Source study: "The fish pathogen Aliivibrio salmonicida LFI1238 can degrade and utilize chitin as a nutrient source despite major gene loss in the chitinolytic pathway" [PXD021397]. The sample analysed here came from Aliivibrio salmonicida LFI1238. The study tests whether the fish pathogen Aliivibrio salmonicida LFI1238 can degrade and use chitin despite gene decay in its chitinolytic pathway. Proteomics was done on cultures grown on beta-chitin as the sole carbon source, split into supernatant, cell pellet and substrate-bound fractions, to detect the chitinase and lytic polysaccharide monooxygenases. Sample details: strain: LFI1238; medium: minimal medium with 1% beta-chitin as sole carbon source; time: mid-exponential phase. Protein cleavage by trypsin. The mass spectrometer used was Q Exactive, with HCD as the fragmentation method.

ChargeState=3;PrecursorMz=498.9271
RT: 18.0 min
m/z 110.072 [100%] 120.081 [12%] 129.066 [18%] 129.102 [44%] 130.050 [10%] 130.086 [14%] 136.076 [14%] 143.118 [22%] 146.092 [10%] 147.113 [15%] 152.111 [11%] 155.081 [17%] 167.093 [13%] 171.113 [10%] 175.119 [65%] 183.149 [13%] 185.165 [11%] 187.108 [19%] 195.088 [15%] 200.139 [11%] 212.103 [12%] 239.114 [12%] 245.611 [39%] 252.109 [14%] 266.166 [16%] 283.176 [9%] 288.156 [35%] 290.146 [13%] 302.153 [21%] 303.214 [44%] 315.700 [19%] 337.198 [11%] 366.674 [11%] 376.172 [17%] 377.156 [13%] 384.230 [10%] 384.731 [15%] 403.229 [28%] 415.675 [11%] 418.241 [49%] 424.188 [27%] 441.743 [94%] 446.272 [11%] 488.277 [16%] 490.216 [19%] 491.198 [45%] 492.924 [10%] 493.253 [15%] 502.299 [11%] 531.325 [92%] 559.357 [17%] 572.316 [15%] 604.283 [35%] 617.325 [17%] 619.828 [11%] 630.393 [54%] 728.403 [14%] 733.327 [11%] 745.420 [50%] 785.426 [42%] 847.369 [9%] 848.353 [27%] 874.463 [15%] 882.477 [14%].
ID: QQHNLEDVLDRK
How sure: firm
Could also be: none found
PTMs: none | Formula: C62H103N21O22 | Mass error: +0.5 ppm | Matched intensity: 57% | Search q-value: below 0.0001 | Protein match: Glutamate synthase [NADPH] large chain (gltB, B6EKZ4) | Location: 1236-1247 | Taxon: Aliivibrio salmonicida | Observed mass: 1493.759 Da
Peak labels: 110.072 -> Imm-H, 531.325 -> y4, 630.393 -> y5, 745.420 -> y6, 418.241 -> y3, 491.198 -> b4-17, 129.102 -> y1-18, 303.214 -> y2, 245.611 -> b4-18^2, 604.283 -> b5-17, 424.188 -> b7-18^2, 848.353 -> b7-17, 302.153 -> b5-18^2, 490.216 -> b4-18, 315.700 -> y5^2, 376.172 -> b3-18, 266.166 -> y4^2, 493.253 -> precursor-17^3, 147.113 -> y1, 874.463 -> y7, 252.109 -> internal HN, 130.086 -> y1-17, 377.156 -> b3-17, 239.114 -> b2-18, 619.828 -> y10^2, 366.674 -> b6-18^2, 733.327 -> b6-17, 152.111 -> y2^2, 492.924 -> precursor-18^3, 847.369 -> b7-18